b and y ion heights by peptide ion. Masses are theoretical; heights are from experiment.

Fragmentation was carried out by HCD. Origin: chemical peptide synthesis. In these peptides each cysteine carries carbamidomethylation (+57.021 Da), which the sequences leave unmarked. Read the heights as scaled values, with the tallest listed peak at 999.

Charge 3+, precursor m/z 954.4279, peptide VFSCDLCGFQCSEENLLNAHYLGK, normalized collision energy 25
204.134 ... 80 (y(2))
247.144 ... 330 (b(2))
317.218 ... 70 (y(3))
334.176 ... 120 (b(3))
401.714 ... 20 (y(7)(2+))
458.256 ... 20 (y(8)(2+))
480.282 ... 80 (y(4))
494.207 ... 20 (b(4))
514.798 ... 10 (y(9)(2+))
571.819 ... 40 (y(10)(2+))
609.234 ... 80 (b(5))
617.341 ... 60 (y(5))
636.341 ... 40 (y(11)(2+))
688.378 ... 80 (y(6))
700.862 ... 10 (y(12)(2+))
722.318 ... 70 (b(6))
744.378 ... 50 (y(13)(2+))
802.421 ... 160 (y(7))
824.393 ... 130 (y(14)(2+))
882.348 ... 60 (b(7))
888.423 ... 120 (y(15)(2+))
915.505 ... 120 (y(8))
939.370 ... 10 (b(8))
961.957 ... 90 (y(16)(2+))
990.468 ... 619 (y(17)(2+))
1028.589 ... 40 (y(9))
1070.483 ... 689 (y(18)(2+))
1086.438 ... 40 (b(9))
1127.025 ... 270 (y(19)(2+))
1142.632 ... 50 (y(10))
1184.538 ... 310 (y(20)(2+))
1191.501 ... 30 (b(20)(2+))
1214.497 ... 20 (b(10))
1264.554 ... 250 (y(21)(2+))
1271.674 ... 30 (y(11))
1308.070 ... 999 (y(22)(2+))
1329.575 ... 20 (b(22)(2+))
1381.604 ... 60 (y(23)(2+))
1400.717 ... 30 (y(12))
1487.749 ... 30 (y(13))
1647.780 ... 20 (y(14))

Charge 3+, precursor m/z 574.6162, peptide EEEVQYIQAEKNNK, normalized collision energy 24
259.092 ... 50 (b(2))
352.190 ... 30 (y(6)(2+))
375.199 ... 10 (y(3))
388.135 ... 20 (b(3))
416.220 ... 90 (y(7)(2+))
472.762 ... 180 (y(8)(2+))
503.294 ... 10 (y(4))
554.293 ... 649 (y(9)(2+))
618.323 ... 999 (y(10)(2+))
632.336 ... 20 (y(5))
667.857 ... 350 (y(11)(2+))
703.373 ... 40 (y(6))
732.378 ... 330 (y(12)(2+))
796.899 ... 30 (y(13)(2+))
831.432 ... 40 (y(7))
944.516 ... 20 (y(8))

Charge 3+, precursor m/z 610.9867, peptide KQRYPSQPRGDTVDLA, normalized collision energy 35
203.139 ... 60 (y(2))
413.262 ... 10 (b(3))
472.246 ... 10 (y(9)(2+))
571.315 ... 10 (b(9)(2+))
657.339 ... 110 (b(11)(2+))
690.330 ... 10 (y(7))
707.863 ... 70 (b(12)(2+))
757.397 ... 50 (b(13)(2+))
814.911 ... 999 (b(14)(2+))
871.453 ... 30 (b(15)(2+))